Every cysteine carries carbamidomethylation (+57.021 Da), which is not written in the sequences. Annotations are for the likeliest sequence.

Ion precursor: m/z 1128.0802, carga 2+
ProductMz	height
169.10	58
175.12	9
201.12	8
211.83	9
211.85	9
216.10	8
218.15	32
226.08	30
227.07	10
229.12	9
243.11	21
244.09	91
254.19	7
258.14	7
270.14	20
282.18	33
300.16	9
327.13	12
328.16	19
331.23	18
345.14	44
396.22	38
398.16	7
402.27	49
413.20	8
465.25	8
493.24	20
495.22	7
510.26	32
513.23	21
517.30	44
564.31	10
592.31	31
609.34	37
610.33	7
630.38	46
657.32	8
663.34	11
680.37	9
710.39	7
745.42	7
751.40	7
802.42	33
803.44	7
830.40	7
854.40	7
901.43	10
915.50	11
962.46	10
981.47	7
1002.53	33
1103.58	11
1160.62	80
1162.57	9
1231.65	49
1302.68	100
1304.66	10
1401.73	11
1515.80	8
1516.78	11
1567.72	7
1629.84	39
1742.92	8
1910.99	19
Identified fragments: 169.10 (internal PA), 201.12 (y2-NH3), 216.10 (a2), 218.15 (y2), 226.08 (b2-H2O), 227.07 (b2-NH3), 229.12 (internal DI), 244.09 (b2), 258.14 (internal SLG), 270.14 (internal TPA), 282.18 (internal PAI), 300.16 (internal IDA), 327.13 (b3-H2O), 328.16 (internal NNV), 331.23 (y3), 345.14 (b3), 396.22 (internal PAIN), 402.27 (y4), 495.22 (b5-H2O), 510.26 (internal PAINN), 513.23 (b5), 517.30 (y5), 609.34 (internal PAINNV), 630.38 (y6), 745.42 (y7), 802.42 (y8), 854.40 (b8), 915.50 (y9), 1002.53 (y10), 1103.58 (y11), 1160.62 (y12), 1231.65 (y13), 1302.68 (y14), 1401.73 (y15), 1515.80 (y16), 1629.84 (y17), 1742.92 (y18), 1910.99 (y20)
Possible peptides:
- NETPAINNVAAGTSLGDIDALAK | firm, 99%
Modified residues: none
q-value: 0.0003

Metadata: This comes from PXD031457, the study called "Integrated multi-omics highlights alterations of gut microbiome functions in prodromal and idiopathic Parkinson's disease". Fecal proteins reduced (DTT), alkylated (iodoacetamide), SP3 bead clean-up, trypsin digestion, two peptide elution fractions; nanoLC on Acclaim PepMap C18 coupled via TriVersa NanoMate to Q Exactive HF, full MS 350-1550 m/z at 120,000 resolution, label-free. The sample: organism: human gut metagenome; material: feces. Digest: trypsin. Note that the instrument was Q Exactive HF.